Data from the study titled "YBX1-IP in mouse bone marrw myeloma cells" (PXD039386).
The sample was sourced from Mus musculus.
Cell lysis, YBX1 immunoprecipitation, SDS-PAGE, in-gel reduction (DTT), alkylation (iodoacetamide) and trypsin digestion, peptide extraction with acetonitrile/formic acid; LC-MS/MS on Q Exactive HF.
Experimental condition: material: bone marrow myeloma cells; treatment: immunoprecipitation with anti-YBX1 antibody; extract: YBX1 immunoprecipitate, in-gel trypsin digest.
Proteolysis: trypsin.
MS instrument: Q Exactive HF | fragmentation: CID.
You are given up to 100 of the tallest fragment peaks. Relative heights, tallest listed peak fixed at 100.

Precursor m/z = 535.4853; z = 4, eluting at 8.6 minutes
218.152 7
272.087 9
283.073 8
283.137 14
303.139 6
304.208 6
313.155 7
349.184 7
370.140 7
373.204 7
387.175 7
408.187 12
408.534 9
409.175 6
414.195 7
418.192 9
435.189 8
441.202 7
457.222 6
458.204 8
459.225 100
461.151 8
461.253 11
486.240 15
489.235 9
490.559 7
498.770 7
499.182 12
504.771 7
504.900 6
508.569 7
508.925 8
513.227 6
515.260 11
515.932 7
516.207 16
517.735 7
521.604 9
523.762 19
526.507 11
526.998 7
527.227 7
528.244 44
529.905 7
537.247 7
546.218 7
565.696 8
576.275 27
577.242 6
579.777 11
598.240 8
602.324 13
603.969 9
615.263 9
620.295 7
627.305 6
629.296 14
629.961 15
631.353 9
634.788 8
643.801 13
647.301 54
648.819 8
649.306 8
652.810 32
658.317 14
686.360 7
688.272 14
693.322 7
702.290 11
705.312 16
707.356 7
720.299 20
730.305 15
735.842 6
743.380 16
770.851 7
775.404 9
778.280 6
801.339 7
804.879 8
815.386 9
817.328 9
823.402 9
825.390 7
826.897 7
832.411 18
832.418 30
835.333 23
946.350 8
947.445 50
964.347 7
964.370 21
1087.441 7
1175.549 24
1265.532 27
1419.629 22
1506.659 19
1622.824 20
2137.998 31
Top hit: KGTGDC(+71.04)SDEEVDGKADGADAK - 0.85
PTMs: propionamide on C6
Calculated monoisotopic mass: 2137.9070 Da
Mass error: +2.4 ppm
Cleavages seen: 11 of 20
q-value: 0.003
Protein match: Myosin-9 (Myh9, Q8VDD5)
Position in protein: 1937-1957
Precursor neutral mass: 2137.912 Da
Assignments:
459.23: b5
647.30: y7
947.45: y10
652.81: y13^2+
832.42: y9
1175.55: y12
835.33: b8
1419.63: y14
964.37: b9
720.30: b7
523.76: y11^2+
1506.66: y15
629.30: y7-H2O
643.80: y13-H2O^2+
702.29: b7-H2O
615.26: b6-H2O
775.40: y8
815.39: y9-NH3
946.35: b9-H2O
461.15: int(SDEE)
218.15: y2